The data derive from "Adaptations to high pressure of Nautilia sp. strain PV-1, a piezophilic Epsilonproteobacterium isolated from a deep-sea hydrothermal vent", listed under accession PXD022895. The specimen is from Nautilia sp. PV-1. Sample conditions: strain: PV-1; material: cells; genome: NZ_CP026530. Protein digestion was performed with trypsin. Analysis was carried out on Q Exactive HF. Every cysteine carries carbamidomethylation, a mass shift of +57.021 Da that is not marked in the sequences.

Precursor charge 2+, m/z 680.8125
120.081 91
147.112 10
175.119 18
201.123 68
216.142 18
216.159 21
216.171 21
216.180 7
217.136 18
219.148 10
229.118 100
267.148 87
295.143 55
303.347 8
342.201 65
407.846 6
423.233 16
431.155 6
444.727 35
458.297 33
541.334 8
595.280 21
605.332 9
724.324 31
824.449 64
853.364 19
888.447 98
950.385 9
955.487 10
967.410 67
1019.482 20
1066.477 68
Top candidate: FFVNEEGDTFR - 0.99
Modifications: none; Molecular formula: C62H85N15O20; Explained intensity: 43%; Bond coverage: 7 of 10; Source protein: Uncharacterized protein (NAMH_0035, B9L769); Neutral mass: 1359.610 Da
Peaks accounted for:
120.081	immonium F
267.148	a2
1066.477	y9
967.410	y8
295.143	b2
724.324	y6
595.280	y5
853.364	y7
175.119	y1
423.233	y3
950.385	y8-NH3